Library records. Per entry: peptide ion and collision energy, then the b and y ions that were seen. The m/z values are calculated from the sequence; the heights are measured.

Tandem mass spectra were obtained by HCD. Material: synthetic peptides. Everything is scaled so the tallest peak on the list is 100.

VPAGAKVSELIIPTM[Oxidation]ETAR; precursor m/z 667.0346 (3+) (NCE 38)
175.119|51 y1
197.128|42 b2
246.156|3 y2
268.166|4 b3
347.204|16 y3
362.668|2 y6²⁺
396.224|4 b5
411.195|49 y7²⁺
476.246|9 y4
476.777|10 b10²⁺
524.319|23 b6
623.388|12 b7
710.420|4 b8
724.329|22 y6
821.382|100 y7
839.462|19 b9
934.466|14 y8
952.546|63 b10
1065.630|19 b11

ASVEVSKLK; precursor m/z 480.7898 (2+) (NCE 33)
147.113|46 y1
159.076|32 b2
258.145|19 b3
260.197|13 y2
352.221|5 y6²⁺
387.187|10 b4
388.292|7 y3
401.755|12 y7²⁺
445.271|10 y8²⁺
475.324|36 y4
574.392|52 y5
703.435|100 y6
802.503|27 y7
889.535|13 y8

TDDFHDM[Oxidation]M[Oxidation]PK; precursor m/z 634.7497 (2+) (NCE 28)
217.082|27 b2
244.166|45 y2
332.109|76 b3
391.201|14 y3
395.665|36 y6²⁺
469.199|58 y7²⁺
479.177|8 b4
526.712|100 y8²⁺
538.236|48 y4
584.226|41 y9²⁺
616.236|29 b5
653.263|67 y5
731.263|48 b6
790.322|67 y6
878.299|14 b7
937.391|14 y7
1025.334|20 b8
1052.418|9 y8

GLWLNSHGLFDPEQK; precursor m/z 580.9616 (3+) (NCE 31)
147.113|9 y1
171.113|14 b2
251.137|2 y4²⁺
275.171|16 y2
308.650|1 y5²⁺
357.192|8 b3
404.214|2 y3
470.276|1 b4
501.267|100 y4
535.767|8 y9²⁺
579.283|6 y10²⁺
616.294|6 y5
636.304|17 y11²⁺
692.846|32 y12²⁺
763.362|12 y6
785.886|26 y13²⁺
808.410|4 b7
876.446|4 y7
933.468|17 y8
1070.526|27 y9
1157.559|3 y10
1271.601|4 y11

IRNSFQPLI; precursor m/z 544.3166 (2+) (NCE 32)
132.102|5 y1
245.186|5 y2
270.192|1 b2
309.672|3 b5²⁺
342.239|18 y3
373.701|17 b6²⁺
384.235|1 b3
422.227|10 b7²⁺
471.267|4 b4
478.769|1 b8²⁺
618.336|17 b5
746.394|100 b6
843.447|1 b7
956.531|7 b8
974.542|1 y8

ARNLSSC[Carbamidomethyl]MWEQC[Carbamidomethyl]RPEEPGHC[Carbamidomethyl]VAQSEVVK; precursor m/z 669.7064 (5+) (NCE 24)
147.113|12 y1
173.128|9 y3²⁺
246.181|4 y2
271.656|12 b5²⁺
342.188|5 b3
395.187|13 b7²⁺
455.272|12 b4
460.707|6 b8²⁺
542.305|18 b5
553.747|12 b9²⁺
629.337|22 b6
655.830|31 y12²⁺
661.312|68 y17³⁺
703.998|36 y18³⁺
747.013|85 y19³⁺
789.367|40 b7
809.039|100 y20³⁺
852.719|53 y21³⁺
906.063|10 y22³⁺
920.408|30 b8
935.073|10 y23³⁺